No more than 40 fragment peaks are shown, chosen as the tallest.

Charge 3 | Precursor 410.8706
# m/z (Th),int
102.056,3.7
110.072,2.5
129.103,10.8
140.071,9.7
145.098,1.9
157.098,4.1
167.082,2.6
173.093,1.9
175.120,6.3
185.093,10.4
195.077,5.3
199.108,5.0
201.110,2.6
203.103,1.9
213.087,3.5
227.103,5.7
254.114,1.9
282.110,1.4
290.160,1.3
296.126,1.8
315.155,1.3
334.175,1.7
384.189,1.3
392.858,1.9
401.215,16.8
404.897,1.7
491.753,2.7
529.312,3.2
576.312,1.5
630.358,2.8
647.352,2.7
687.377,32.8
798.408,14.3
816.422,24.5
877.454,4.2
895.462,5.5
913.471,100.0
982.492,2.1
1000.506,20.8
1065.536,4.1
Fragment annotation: 102.056 (a1), 157.098 (SP-CO internal), 167.082 (SP-H2O internal), 175.120 (y1), 185.093 (SP internal), 199.108 (PE-CO internal), 201.110 (y3++), 203.103 (a2), 213.087 (b2-H2O), 227.103 (PE internal), 334.175 (y9+++), 384.189 (y3-NH3), 401.215 (y3), 491.753 (y9-H2O++), 529.312 (y4), 630.358 (y5), 687.377 (y6), 798.408 (y7-H2O), 816.422 (y7), 895.462 (y8-H2O), 913.471 (y8), 982.492 (y9-H2O), 1000.506 (y9)
Possible peptides:
1. ETSPEGTKPER (99%)
Modifications: none; Molecular formula: C50H83N15O21; Matched intensity: 83%; Bonds covered: 8 of 10; Protein match: ATPase MORC2 (MORC2, Q9Y6X9); Order not shown by the fragments: E1-T2, P9-E10

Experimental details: Organism(s): Homo sapiens. These peptides were analyzed without prior protease digestion. Run on orbitrap.